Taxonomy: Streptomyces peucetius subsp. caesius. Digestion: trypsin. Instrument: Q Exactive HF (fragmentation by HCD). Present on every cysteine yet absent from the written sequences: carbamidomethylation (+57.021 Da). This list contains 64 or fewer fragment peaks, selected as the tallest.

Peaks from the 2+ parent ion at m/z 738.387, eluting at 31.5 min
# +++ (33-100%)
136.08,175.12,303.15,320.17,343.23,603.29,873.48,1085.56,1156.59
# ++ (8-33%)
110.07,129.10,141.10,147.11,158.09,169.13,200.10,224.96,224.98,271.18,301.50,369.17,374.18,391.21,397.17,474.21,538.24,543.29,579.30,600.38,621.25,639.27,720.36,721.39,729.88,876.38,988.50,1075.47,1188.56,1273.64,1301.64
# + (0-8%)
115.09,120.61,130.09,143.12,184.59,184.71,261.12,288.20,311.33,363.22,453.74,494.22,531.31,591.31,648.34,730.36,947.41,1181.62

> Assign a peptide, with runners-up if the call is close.
YRAPDGSEAQLIR (confident)

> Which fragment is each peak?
[(175.12, "y1"), (288.20, "y2"), (600.38, "y5"), (873.48, "y8"), (988.50, "y9"), (1085.56, "y10"), (543.29, "y10++"), (1156.59, "y11"), (320.17, "b2"), (391.21, "b3"), (603.29, "b5"), (876.38, "b8"), (474.21, "b9++"), (1075.47, "b10"), (538.24, "b10++"), (1188.56, "b11"), (1301.64, "b12"), (158.09, "y1-NH3"), (271.18, "y2-NH3"), (648.34, "y12-NH3++"), (303.15, "b2-NH3"), (374.18, "b3-NH3"), (363.22, "a3"), (729.88, "prec-NH3++"), (200.10, "int(AQ)"), (136.08, "immonium Y")]

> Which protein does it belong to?
SUKH-4 family immunity protein (OGH68_14425, A0ABY6I9A0), residues 617 to 629.

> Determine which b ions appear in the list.
b2, b3, b5, b8, b9, b10, b11 and b12.

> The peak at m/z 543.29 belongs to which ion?
The signal at m/z 543.29 corresponds to y10++, namely the last 10 residues (PDGSEAQLIR), charge 2+.